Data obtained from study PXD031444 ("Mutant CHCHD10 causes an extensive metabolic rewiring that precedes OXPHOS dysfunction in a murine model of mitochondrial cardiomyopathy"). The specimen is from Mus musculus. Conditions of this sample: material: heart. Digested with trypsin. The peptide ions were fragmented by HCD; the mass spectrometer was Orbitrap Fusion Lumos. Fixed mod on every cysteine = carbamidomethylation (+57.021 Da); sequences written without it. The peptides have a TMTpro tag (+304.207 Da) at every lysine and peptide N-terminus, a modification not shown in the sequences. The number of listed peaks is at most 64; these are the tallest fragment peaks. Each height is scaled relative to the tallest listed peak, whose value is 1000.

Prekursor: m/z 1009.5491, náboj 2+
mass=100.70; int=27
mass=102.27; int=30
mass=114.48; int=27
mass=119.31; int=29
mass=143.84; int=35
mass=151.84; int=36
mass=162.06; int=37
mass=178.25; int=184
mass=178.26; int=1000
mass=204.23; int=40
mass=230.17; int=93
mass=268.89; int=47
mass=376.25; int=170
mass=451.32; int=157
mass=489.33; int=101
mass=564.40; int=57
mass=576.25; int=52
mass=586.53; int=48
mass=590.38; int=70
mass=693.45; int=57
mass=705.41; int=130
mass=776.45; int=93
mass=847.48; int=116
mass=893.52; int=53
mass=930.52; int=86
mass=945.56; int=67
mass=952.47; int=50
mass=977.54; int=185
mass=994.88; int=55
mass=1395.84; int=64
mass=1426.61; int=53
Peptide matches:
* AITDAAMM[Oxidation]AEELK	toss-up, 50%
* AITDAAM[Oxidation]MAEELK	toss-up, 50%
The site of the modification is ambiguous.
Precursor neutral mass: 2017.084 Da
Ion assignments for the first candidate:
- y1, 451.32
- y2, 564.40
- y3, 693.45
- y5, 893.52
- b1, 376.25
- b2, 489.33
- b3, 590.38
- b4, 705.41
- b5, 776.45
- b6, 847.48
- prec-CH4SO(2+), 977.54